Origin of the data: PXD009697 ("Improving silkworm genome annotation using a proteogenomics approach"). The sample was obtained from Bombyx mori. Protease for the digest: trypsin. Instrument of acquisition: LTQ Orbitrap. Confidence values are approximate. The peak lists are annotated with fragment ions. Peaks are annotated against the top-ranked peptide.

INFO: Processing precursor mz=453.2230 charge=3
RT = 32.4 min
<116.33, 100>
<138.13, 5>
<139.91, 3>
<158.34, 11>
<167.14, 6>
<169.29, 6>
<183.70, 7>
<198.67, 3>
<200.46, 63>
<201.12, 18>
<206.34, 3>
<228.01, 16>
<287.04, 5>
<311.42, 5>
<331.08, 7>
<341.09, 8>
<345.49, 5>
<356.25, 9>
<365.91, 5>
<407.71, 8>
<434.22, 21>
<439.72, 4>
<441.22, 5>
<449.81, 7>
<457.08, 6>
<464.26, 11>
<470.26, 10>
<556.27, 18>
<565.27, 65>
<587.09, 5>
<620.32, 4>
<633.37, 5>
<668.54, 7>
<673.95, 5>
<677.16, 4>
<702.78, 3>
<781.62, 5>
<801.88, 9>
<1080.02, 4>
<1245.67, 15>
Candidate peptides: unidentified
Neutral mass: 1356.647 Da